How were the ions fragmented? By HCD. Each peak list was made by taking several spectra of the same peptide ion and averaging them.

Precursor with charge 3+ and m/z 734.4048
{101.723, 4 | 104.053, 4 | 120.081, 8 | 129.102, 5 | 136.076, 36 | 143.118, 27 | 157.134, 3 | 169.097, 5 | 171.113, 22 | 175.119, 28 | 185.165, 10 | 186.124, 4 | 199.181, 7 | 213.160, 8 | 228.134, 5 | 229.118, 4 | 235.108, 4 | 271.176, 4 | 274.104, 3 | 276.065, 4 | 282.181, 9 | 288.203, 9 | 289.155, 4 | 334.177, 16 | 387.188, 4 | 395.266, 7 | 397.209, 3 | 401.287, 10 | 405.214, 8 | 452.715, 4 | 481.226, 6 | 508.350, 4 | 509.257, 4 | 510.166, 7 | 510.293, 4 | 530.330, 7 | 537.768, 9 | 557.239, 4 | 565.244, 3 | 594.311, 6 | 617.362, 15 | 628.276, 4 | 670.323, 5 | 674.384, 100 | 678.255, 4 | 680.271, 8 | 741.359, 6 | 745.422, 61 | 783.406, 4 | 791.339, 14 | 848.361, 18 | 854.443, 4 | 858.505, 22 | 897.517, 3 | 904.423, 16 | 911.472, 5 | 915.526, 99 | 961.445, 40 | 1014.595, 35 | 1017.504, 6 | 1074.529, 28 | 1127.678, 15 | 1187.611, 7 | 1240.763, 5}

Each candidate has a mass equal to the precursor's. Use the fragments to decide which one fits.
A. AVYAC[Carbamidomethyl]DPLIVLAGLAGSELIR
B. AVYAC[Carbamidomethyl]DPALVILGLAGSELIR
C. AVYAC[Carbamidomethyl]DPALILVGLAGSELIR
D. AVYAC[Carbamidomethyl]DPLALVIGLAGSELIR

C (AVYAC[Carbamidomethyl]DPALILVGLAGSELIR).

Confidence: secure
Identified fragments: 136.076 -> Imm-Y, 143.118 -> a2, 169.097 -> int PA, 171.113 -> b2, 175.119 -> y1, 185.165 -> int LV-CO, 213.160 -> int LV, 235.108 -> int YA, 271.176 -> y2-NH3, 274.104 -> int GSE, 276.065 -> int C[Carbamidomethyl]D, 282.181 -> int PAL, 288.203 -> y2, 334.177 -> b3, 387.188 -> int GSEL, 395.266 -> int PALI, 397.209 -> int DPAL, 401.287 -> y3, 405.214 -> b4, 508.350 -> int PALIL, 510.166 -> int YAC[Carbamidomethyl]D, 530.330 -> y4, 565.244 -> b5, 617.362 -> y5, 674.384 -> y6, 680.271 -> b6, 745.422 -> y7, 848.361 -> b8, 858.505 -> y8, 897.517 -> y9-H2O, 915.526 -> y9, 961.445 -> b9, 1014.595 -> y10, 1074.529 -> b10, 1127.678 -> y11, 1187.611 -> b11, 1240.763 -> y12